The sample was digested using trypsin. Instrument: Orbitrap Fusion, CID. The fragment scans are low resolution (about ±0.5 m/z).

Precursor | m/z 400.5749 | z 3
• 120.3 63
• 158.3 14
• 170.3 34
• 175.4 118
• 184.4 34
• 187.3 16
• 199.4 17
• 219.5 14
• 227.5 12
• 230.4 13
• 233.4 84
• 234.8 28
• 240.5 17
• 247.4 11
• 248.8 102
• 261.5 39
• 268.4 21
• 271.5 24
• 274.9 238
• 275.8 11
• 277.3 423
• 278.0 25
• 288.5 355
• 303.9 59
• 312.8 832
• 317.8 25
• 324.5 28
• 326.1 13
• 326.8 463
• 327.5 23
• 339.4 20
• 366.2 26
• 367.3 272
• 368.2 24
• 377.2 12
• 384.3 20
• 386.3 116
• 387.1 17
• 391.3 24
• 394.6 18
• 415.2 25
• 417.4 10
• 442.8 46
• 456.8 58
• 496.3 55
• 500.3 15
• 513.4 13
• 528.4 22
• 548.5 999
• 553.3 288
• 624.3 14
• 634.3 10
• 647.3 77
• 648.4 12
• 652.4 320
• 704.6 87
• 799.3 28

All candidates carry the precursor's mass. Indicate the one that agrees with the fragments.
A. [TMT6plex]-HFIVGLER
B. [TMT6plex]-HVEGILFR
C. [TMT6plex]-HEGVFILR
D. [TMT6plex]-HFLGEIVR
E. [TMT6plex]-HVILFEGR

Answer: C, [TMT6plex]-HEGVFILR. Matched b and y ions per candidate: 6 for A, 11 for B, 19 for C, 6 for D and 7 for E.

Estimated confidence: 0.99
Matched peaks: 175.4 (y1); 184.4 (b1 2+); 248.8 (b2 2+); 274.9 (y4 2+); 277.3 (b3 2+); 288.5 (y2); 317.8 (b4-H2O 2+); 324.5 (y5 2+); 326.8 (b4 2+); 339.4 (a1); 367.3 (b1); 368.2 (b1 M+1); 391.3 (b5-H2O 2+); 456.8 (b6 2+); 496.3 (b2); 548.5 (y4); 553.3 (b3); 647.3 (y5); 648.4 (y5 M+1); 652.4 (b4); 704.6 (y6); 799.3 (b5)